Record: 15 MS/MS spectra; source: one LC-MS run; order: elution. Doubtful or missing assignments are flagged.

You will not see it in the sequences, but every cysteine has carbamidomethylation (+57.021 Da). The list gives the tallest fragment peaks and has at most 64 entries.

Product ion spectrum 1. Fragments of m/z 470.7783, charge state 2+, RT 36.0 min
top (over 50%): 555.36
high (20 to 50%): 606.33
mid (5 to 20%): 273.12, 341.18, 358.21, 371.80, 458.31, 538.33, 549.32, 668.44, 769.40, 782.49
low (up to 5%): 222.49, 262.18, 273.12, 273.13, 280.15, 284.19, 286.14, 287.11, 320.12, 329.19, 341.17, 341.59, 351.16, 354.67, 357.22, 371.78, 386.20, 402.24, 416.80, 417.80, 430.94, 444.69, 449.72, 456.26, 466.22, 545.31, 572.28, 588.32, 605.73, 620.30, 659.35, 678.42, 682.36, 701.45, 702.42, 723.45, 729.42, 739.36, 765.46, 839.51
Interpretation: TGNIPALVR
Probability correct: 0.99
Other contenders: none found
Calculated mass: 939.5502 Da; Precursor error: -8.6 ppm
Fragment ions: 273.12 is b3 | 358.21 is a4 | 386.20 is b4 | 458.31 is y4 | 466.22 is b5-NH3 | 538.33 is y5-NH3 | 555.36 is y5 | 668.44 is y6 | 765.46 is y7-NH3 | 782.49 is y7 | 839.51 is y8

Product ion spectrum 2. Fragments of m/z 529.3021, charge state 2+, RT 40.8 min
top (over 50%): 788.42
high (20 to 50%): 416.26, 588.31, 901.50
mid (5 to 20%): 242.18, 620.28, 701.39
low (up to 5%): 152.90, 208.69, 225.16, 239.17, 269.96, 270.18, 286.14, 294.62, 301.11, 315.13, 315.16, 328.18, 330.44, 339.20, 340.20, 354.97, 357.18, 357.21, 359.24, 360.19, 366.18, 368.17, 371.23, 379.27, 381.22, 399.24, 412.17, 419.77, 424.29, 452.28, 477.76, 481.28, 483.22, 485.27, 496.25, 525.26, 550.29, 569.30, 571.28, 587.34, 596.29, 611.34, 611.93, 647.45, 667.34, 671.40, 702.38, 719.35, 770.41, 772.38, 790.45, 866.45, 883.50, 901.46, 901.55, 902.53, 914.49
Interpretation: GVLTDQRIR
Probability correct: 0.30
Other contenders: none of these (0.70)
Fragment ions: 242.18 is a3 | 270.18 is b3 | 371.23 is b4 | 596.29 is b6-H2O | 770.41 is b7 | 788.42 is y6 | 866.45 is b8-NH3 | 883.50 is b8 | 901.50 is y7

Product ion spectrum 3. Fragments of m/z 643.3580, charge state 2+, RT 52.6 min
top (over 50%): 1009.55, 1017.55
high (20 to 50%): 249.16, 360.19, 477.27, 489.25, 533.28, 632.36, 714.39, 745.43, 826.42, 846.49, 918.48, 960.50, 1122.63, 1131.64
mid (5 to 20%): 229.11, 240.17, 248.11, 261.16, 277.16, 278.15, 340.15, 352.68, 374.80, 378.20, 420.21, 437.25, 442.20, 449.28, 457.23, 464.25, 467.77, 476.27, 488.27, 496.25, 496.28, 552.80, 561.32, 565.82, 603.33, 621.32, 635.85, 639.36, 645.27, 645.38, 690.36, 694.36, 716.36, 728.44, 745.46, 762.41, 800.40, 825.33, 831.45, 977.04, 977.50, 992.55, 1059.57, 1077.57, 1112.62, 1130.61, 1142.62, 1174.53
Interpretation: IYTYLLEKSR
Probability correct: 0.90
Other contenders: none found
Calculated mass: 1284.7078 Da; Precursor error: -4.9 ppm
Fragment ions: 249.16 is a2 | 277.16 is b2 | 378.20 is b3 | 496.28 is y8-H2O 2+ | 728.44 is y6-NH3 | 745.46 is y6 | 992.55 is y8-NH3

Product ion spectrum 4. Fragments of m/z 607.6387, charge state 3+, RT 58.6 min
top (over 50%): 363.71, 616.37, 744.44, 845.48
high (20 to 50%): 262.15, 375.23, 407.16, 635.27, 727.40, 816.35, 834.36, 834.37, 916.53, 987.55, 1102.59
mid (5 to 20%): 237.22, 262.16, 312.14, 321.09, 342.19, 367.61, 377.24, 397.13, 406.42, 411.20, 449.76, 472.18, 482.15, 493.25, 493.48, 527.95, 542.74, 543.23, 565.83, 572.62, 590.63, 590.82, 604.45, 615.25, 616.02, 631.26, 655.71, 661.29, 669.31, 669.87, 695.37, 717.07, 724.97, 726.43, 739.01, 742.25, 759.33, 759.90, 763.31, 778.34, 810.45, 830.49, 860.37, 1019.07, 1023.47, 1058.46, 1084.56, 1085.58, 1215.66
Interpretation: not identified

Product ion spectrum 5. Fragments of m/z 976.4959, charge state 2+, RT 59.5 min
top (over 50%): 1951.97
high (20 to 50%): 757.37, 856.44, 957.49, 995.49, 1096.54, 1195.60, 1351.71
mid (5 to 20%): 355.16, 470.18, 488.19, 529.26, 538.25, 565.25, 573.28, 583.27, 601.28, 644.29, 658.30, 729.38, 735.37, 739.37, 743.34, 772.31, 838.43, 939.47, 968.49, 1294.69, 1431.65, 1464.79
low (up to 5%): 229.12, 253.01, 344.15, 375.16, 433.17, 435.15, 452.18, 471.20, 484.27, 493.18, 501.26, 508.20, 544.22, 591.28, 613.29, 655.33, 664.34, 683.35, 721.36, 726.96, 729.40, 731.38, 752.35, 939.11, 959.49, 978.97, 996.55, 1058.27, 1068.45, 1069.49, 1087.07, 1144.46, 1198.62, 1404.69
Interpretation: LDDGSIGVVTPYADQVFR
Probability correct: 0.99
Other contenders: none found
Calculated mass: 1950.9687 Da; Precursor error: +4.4 ppm
Fragment ions: 229.12 is b2 | 470.18 is b5-H2O | 488.19 is b5 | 573.28 is a6 | 583.27 is b6-H2O | 601.28 is b6 | 658.30 is b7 | 664.34 is y5 | 729.38 is a8 | 735.37 is y6 | 739.37 is b8-H2O | 757.37 is b8 | 838.43 is b9-H2O | 856.44 is b9 | 939.47 is b10-H2O | 957.49 is b10 | 995.49 is y8 | 1096.54 is y9 | 1195.60 is y10 | 1294.69 is y11 | 1351.71 is y12 | 1464.79 is y13 | 1951.97 is precursor

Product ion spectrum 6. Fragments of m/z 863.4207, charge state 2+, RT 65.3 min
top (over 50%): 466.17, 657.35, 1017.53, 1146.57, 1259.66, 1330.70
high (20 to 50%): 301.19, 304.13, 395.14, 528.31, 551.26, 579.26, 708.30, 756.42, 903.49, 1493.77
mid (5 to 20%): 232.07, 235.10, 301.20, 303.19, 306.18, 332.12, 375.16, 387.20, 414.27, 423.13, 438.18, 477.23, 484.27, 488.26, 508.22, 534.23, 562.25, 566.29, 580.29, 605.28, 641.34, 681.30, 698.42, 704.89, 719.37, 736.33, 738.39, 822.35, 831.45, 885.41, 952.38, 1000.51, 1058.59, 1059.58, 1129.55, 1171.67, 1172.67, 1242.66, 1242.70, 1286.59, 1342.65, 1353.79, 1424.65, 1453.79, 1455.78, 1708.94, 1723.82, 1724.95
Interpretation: FSCLPVSRVECMLK
Probability correct: 0.60
Other contenders: none of these (0.40)
Fragment ions: 235.10 is b2 | 395.14 is b3 | 508.22 is b4 | 534.23 is y4-NH3 | 551.26 is y4 | 605.28 is b5 | 657.35 is y11-H2O 2+

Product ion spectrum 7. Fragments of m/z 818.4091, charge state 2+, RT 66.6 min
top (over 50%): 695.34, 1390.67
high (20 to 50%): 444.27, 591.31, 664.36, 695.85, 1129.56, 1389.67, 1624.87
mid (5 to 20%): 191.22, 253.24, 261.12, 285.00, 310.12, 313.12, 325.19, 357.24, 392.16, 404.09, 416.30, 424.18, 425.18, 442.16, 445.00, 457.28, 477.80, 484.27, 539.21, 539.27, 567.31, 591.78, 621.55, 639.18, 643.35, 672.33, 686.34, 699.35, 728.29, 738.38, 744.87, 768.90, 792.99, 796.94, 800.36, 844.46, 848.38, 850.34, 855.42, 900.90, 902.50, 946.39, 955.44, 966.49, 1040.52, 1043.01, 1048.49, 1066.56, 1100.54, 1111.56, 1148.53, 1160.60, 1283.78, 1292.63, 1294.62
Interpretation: FVPYYDLFM(+15.99)PSLK
Probability correct: 0.80
Other contenders: FVPYYDIFM(+15.99)PSLK (0.20)
Fragment ions, assuming the first: 392.16 is FM(+15.99)P internal | 424.18 is PYY internal | 442.16 is YYD internal | 444.27 is y4 | 539.21 is PYYD internal | 591.31 is y5 | 686.34 is y11-H2O 2+ | 695.34 is y11 2+ | 738.38 is y6 | 744.87 is y12 2+ | 966.49 is y8 | 1111.56 is y9-H2O | 1129.56 is y9 | 1292.63 is y10 | 1389.67 is y11

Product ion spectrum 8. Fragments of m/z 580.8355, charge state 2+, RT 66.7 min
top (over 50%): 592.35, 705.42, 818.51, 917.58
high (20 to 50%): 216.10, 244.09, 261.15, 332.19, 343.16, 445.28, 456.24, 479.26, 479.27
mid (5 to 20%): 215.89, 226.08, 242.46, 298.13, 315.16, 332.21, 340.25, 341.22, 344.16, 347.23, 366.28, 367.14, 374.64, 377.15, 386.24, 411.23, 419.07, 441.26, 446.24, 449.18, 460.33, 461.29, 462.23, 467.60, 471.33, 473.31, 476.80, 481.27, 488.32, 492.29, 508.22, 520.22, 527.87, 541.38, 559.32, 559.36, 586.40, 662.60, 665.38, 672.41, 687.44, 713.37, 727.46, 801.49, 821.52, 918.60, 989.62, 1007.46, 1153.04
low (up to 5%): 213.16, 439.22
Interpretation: NELVLFLQGK
Probability correct: 0.65
Other contenders: NELLVFLQGK (0.10); none of these (0.25)
Fragment ions, assuming the first: 216.10 is a2 | 226.08 is b2-H2O | 244.09 is b2 | 315.16 is y3-NH3 | 332.19 is y3 | 439.22 is b4-NH3 | 445.28 is y4 | 456.24 is b4 | 473.31 is LVLF internal | 592.35 is y5 | 705.42 is y6 | 917.58 is y8

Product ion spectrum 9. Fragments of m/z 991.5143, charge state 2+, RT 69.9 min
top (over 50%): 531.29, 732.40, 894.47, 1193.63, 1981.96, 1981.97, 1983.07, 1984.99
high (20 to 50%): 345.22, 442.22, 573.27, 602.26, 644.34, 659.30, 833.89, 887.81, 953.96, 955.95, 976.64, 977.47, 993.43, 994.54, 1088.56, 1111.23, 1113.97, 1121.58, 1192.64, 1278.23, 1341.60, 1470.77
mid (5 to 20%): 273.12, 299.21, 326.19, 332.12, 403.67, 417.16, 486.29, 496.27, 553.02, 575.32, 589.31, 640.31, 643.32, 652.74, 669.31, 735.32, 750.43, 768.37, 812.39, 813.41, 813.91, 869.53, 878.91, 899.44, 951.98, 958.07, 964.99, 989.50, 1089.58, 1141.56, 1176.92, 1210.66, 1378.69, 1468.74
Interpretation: IALSEEFAQVYSLADGIR
Probability correct: 0.90
Other contenders: none found
Calculated mass: 1981.0157 Da; Precursor error: -0.8 ppm
Fragment ions: 345.22 is y3 | 496.27 is b5-H2O | 531.29 is y5 | 643.32 is b6 | 833.89 is y15-H2O 2+ | 894.47 is y8 | 989.50 is b9 | 1088.56 is b10 | 1121.58 is y10 | 1192.64 is y11 | 1468.74 is y13

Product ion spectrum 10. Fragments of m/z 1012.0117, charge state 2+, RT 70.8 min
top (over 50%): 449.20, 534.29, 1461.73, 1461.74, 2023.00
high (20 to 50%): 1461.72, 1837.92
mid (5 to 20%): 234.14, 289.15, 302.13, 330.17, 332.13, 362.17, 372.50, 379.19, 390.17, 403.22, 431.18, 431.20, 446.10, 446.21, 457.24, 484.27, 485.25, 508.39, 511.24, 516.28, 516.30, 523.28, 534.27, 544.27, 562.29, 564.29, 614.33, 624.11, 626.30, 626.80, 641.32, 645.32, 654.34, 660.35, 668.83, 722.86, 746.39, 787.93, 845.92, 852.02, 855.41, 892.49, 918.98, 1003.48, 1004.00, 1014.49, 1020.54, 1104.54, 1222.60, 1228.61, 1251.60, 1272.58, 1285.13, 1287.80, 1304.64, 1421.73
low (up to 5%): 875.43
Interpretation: SVFDIPIFTEEFLNHSK
Probability correct: 0.90
Other contenders: none found
Calculated mass: 2022.0098 Da; Precursor error: -0.5 ppm
Fragment ions: 234.14 is y2 | 362.17 is VFD internal | 431.20 is b4-H2O | 449.20 is b4 | 485.25 is y4 | 544.27 is b5-H2O | 562.29 is b5 | 626.30 is y10 2+ | 626.80 is y10 2+ isotope | 641.32 is b6-H2O | 722.86 is y12-NH3 2+ | 1003.48 is y8 | 1020.54 is b9 | 1104.54 is y9 | 1251.60 is y10 | 1461.73 is y12 | 2023.00 is precursor

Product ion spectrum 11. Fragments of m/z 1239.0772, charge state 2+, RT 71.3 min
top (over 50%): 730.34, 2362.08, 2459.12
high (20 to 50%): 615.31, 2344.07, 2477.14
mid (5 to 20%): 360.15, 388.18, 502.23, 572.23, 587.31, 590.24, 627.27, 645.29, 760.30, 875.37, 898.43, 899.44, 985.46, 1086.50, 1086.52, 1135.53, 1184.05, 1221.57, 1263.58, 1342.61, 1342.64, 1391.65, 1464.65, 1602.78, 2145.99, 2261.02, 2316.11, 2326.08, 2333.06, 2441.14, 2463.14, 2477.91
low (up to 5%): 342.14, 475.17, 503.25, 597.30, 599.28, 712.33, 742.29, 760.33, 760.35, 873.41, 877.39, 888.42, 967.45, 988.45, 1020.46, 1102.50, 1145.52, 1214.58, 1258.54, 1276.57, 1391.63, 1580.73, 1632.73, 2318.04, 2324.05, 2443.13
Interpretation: no peptide assigned

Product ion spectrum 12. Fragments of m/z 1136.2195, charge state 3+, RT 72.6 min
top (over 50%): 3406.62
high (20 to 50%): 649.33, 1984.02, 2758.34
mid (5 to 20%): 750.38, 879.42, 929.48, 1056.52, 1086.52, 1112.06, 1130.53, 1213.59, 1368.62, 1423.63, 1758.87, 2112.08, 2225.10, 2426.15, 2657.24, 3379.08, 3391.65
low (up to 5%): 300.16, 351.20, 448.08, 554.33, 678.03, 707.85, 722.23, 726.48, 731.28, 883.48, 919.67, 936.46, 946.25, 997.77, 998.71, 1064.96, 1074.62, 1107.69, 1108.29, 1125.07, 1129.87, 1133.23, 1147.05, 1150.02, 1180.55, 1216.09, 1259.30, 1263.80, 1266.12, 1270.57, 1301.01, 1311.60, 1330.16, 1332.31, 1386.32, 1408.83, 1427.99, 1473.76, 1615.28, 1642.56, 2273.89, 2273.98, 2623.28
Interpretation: RLCQVLCALGNQLCALLGADSDVETPSNFGK
Probability correct: 0.90
Other contenders: none found
Calculated mass: 3405.6479 Da; Precursor error: -3.3 ppm
Fragment ions: 351.20 is y3 | 649.33 is y6 | 750.38 is y7 | 879.42 is y8 | 1130.53 is precursor-NH3 3+ | 1147.05 is y22 2+ | 1180.55 is y11 | 1423.63 is y14 | 1984.02 is b17 | 2112.08 is b19 | 2657.24 is b24 | 2758.34 is b25

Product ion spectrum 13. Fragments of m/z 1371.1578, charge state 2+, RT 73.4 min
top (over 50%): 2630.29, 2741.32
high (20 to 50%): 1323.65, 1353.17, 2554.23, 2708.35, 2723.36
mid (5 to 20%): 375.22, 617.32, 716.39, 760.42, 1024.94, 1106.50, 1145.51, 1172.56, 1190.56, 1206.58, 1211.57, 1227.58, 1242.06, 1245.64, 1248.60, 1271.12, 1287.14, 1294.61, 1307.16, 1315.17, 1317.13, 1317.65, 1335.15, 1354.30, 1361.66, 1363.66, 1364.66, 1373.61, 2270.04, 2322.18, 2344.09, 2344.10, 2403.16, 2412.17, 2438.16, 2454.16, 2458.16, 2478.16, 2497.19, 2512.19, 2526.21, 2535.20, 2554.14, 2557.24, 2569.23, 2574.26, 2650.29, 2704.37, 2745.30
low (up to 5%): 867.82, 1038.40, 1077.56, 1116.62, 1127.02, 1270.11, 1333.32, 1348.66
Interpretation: DTITSVVDGYCATLEENINSALDIK
Probability correct: 0.90
Other contenders: none found
Calculated mass: 2740.3113 Da; Precursor error: -3.7 ppm
Fragment ions: 375.22 is y3 | 617.32 is b6 | 716.39 is b7 | 760.42 is y7 | 1206.58 is y22 2+ | 1245.64 is y11 | 2412.17 is y22 | 2741.32 is precursor

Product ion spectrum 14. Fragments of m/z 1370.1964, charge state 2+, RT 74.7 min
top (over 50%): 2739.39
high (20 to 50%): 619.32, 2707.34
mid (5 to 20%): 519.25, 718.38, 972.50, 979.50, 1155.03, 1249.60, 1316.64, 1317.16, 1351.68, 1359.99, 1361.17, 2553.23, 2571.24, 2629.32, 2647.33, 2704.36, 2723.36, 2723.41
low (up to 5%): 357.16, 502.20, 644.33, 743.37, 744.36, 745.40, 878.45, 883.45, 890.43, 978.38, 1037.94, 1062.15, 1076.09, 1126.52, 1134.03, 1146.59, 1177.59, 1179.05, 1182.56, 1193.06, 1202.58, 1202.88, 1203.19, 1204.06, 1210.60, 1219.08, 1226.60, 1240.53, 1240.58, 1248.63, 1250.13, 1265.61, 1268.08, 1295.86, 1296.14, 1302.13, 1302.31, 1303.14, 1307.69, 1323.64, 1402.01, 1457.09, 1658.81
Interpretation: YNQIQLFAPAEWVALNYVPFAER
Probability correct: 0.60
Other contenders: none of these (0.40)
Fragment ions: 519.25 is b4 | 619.32 is y5 | 718.38 is y6 | 743.37 is b6-NH3 | 890.43 is b7-NH3 | 1146.59 is b10 | 1361.17 is precursor-H2O 2+ | 2739.39 is precursor

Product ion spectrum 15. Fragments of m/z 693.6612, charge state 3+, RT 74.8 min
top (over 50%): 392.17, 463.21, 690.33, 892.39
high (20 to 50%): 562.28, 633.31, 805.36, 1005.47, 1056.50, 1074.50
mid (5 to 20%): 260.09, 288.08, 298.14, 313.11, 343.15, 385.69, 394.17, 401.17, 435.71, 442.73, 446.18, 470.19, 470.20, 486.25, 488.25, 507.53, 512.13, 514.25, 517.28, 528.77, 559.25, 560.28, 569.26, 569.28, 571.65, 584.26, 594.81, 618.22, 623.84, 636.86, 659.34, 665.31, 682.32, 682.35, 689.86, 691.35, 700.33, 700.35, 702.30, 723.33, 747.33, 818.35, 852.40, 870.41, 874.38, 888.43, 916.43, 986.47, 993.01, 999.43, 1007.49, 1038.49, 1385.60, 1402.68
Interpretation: IGDDLSVSTWLSDGAVAGCR
Probability correct: 0.99
Other contenders: none found
Calculated mass: 2077.9739 Da; Precursor error: -5.8 ppm
Fragment ions: 260.09 is SDG internal | 288.08 is GDD internal | 392.17 is y3 | 401.17 is b4 | 446.18 is y4-NH3 | 463.21 is y4 | 488.25 is STWL internal | 514.25 is b5 | 562.28 is y5 | 633.31 is y6 | 682.35 is b7-H2O | 690.33 is y7 | 700.35 is b7 | 805.36 is y8 | 870.41 is b9-H2O | 874.38 is y9-H2O | 888.43 is b9 | 892.39 is y9 | 1005.47 is y10 | 1056.50 is b10-H2O | 1074.50 is b10

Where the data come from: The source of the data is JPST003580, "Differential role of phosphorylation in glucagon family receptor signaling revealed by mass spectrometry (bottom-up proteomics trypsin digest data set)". Sample species: Homo sapiens. Peptides were produced with trypsin as the protease.